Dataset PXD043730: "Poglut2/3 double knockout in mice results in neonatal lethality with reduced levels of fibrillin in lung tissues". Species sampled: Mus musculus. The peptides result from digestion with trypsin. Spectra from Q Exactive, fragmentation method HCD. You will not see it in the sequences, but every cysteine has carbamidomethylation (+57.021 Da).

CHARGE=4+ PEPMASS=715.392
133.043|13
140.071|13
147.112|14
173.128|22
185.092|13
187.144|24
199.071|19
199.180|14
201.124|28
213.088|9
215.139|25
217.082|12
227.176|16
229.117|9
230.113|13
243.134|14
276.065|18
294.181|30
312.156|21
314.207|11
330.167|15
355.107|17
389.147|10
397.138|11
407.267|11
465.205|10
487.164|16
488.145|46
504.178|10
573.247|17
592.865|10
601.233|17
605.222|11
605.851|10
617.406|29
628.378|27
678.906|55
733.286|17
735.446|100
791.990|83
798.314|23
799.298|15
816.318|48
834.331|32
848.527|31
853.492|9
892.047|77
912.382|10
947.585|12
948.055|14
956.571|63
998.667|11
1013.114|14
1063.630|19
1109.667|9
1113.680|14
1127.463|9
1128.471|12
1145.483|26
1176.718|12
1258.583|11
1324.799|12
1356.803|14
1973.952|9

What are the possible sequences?
1) QTCDLDTLESLLLTAADRPKPLLFK	99%

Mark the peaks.
ion	m/z
imm C(cam)	133.043
y(1)	147.112
internal SL-CO	173.128
internal TL-CO	187.144
internal DT-H2O	199.071
internal LL-CO	199.180
internal SL	201.124
b(2)-NH3	213.088
internal TL	215.139
internal DT	217.082
internal LL	227.176
internal DL	229.117
b(2)	230.113
internal LE	243.134
internal CD	276.065
y(2)	294.181
internal LDT-H2O	312.156
internal SLL	314.207
internal LDT	330.167
internal CDL	389.147
y(3)	407.267
b(4)-H2O	487.164
b(4)-NH3	488.145
internal CDLD	504.178
y(10)²⁺	592.865
b(5)-NH3	601.233
y(5)	617.406
y(11)²⁺	628.378
y(12)²⁺	678.906
b(6)	733.286
y(13)²⁺	735.446
y(14)²⁺	791.990
b(7)-H2O	816.318
b(7)	834.331
y(15)²⁺	848.527
y(16)²⁺	892.047
y(17)-NH3²⁺	948.055
y(17)²⁺	956.571
y(8)	998.667
y(18)²⁺	1013.114
y(19)²⁺	1063.630
y(9)	1113.680
b(10)-H2O	1145.483
b(11)-H2O	1258.583
y(12)	1356.803

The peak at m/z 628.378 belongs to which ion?
m/z 628.378: y(11)²⁺, the last 11 residues (AADRPKPLLFK), charge 2+.

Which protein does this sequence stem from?
UDP-glucose:glycoprotein glucosyltransferase 1 (Uggt1, Q6P5E4), residues 157 to 181.